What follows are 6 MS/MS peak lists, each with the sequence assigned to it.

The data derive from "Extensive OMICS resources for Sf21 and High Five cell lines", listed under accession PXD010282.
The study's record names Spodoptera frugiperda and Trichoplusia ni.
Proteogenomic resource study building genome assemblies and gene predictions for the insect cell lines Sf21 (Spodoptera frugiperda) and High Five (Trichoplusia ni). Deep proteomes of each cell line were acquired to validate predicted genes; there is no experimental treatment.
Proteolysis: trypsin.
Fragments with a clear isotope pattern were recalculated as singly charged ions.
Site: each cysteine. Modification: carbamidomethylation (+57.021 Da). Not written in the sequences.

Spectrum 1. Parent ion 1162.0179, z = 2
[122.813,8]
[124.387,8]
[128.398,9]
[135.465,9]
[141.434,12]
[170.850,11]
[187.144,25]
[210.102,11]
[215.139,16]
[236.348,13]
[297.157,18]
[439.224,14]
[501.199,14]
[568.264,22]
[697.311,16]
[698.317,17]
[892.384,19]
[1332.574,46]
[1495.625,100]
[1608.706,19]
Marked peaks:
439.224  y3 +YEK
568.264  y4 +E
697.311  y5 +E
1332.574  y10
1495.625  y11 +Y
1608.706  y12 +I
215.139  b2 +TI
187.144  a2
501.199  int(EENQ)
Shortlist:
1) TIEENQIYTQNEYEEYEK [0.90]
Intensity explained: 67%

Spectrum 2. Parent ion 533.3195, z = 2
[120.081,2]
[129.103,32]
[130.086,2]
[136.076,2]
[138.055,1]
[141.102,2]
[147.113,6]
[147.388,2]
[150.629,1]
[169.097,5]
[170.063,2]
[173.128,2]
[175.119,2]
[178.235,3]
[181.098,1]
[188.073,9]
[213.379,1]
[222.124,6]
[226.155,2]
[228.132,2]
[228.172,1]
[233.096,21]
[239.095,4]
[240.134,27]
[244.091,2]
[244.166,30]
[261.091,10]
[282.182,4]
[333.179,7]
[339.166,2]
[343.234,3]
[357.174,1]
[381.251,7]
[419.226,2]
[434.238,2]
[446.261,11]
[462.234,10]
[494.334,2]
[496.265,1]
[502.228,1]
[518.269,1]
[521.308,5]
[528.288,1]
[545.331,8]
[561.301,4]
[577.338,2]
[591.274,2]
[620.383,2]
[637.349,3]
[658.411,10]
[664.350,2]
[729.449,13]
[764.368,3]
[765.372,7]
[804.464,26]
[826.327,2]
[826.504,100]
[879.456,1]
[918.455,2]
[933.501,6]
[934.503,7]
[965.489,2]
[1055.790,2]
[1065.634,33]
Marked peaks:
147.113  y1 +K
333.179  y3 +GE
446.261  y4 +L
545.331  y5 +V
658.411  y6 +L
729.449  y7 +A
826.504  y8 +P
240.134  b2 +(-17.03)-QK
521.308  b5 +PAL
620.383  b6 +V
129.103  y1-H2O
130.086  y1-NH3
222.124  b2-H2O
1065.634  p
141.102  int(PA-CO)
169.097  int(PA)
226.155  int(KP)
282.182  int(PAL)
381.251  int(PALV)
494.334  int(PALVL)
Shortlist:
1) (-17.03)-QKPALVLGEK [0.99]
Intensity explained: 59%

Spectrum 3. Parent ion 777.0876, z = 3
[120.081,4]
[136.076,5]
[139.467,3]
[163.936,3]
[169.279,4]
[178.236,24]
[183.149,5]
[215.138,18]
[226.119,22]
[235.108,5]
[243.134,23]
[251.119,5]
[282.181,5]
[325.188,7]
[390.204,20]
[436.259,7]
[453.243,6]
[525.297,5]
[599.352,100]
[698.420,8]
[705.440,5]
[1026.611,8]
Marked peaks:
599.352  y5
698.420  y6 +V
243.134  b2 +LE
390.204  b3 +F
215.138  a2
226.119  int(PQ)
282.181  int(PLA)
325.188  int(VPQ)
453.243  int(PQVQ)
120.081  Imm-F
Shortlist:
1) LEFMSEPLAATLNTLVPQVQK [0.90]
Intensity explained: 73%

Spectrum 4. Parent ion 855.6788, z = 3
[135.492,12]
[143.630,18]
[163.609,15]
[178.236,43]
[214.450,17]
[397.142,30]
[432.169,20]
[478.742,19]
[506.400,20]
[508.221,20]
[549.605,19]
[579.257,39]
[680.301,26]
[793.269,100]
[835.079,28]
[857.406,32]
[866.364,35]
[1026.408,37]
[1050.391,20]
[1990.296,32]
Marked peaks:
579.257  y5
680.301  y6 +T
866.364  y8 +DA
1026.408  y9 +C
432.169  b3 +RCD
793.269  b6 +CNS
397.142  b6²⁺
1050.391  b9 +IGS
Shortlist:
1) RCDCNSIGSLDNFCDATSGQCK [0.90]
Intensity explained: 53%

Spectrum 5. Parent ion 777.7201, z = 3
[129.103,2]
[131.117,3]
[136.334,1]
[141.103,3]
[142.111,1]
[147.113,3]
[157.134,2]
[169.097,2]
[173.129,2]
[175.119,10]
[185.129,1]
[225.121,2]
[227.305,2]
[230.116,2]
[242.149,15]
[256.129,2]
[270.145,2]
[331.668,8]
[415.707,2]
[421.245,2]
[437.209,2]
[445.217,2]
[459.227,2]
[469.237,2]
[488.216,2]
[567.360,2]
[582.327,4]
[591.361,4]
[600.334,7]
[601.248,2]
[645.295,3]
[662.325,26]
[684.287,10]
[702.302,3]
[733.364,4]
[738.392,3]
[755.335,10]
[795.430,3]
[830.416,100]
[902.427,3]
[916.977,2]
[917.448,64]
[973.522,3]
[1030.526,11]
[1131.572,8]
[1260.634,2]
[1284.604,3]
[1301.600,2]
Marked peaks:
175.119  y1 +R
437.209  y3 +FD
662.325  y5 +PQ
331.668  y5²⁺
733.364  y6 +A
830.416  y7 +P
415.707  y7²⁺
917.448  y8 +S
459.227  y8²⁺
1030.526  y9 +L
1131.572  y10 +T
1260.634  y11 +E
242.149  b2 +LQ
600.334  b6
1301.600  b13
645.295  y5-NH3
225.121  b2-NH3
582.327  b6-H2O
1284.604  b13-NH3
141.103  int(AP-CO)
169.097  int(AP)
256.129  int(PAS)
488.216  int(PQFD)
601.248  int(PASSEE)
Shortlist:
1) LQTSVAPASSEETLSPAPQFDR [0.99]
Intensity explained: 80%

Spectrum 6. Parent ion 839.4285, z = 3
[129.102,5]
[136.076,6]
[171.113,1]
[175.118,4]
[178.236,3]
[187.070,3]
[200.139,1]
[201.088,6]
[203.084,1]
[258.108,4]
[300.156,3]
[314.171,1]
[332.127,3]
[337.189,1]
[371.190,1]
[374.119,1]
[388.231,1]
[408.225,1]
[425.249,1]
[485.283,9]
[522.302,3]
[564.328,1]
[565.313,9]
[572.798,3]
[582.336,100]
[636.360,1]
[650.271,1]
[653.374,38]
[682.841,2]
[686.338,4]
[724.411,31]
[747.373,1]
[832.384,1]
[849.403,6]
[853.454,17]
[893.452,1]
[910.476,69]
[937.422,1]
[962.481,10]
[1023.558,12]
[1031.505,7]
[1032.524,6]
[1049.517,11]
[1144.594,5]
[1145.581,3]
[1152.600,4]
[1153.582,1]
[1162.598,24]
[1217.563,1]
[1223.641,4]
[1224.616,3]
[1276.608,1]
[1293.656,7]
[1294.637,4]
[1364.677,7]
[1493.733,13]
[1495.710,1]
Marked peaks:
175.118  y1 +R
388.231  y4 +AAA
485.283  y5 +P
582.336  y6 +P
653.374  y7 +A
724.411  y8 +A
853.454  y9 +E
910.476  y10 +G
1023.558  y11 +L
1152.600  y12 +E
1223.641  y13 +A
200.139  b2 +AK
686.338  b6
849.403  b7 +Y
962.481  b8 +L
1049.517  b9 +S
1162.598  b10 +L
1293.656  b11 +M
1364.677  b12 +A
682.841  b12²⁺
1493.733  b13 +E
747.373  b13²⁺
565.313  y6-NH3
893.452  y10-NH3
1031.505  b9-H2O
1144.594  b10-H2O
1145.581  b10-NH3
572.798  b10-H2O²⁺
1276.608  b11-NH3
171.113  int(LG)
187.070  int(GE)
201.088  int(AE)
203.084  int(MA)
258.108  int(GEA)
300.156  int(ELG)
314.171  int(AEL)
332.127  int(MAE)
337.189  int(AAPP)
371.190  int(AELG)
374.119  int(DEE)
408.225  int(PPAAA)
136.076  Imm-Y
Shortlist:
1) AKIDEEYLSLMAELGEAAPPAAAR [0.98]
Intensity explained: 92%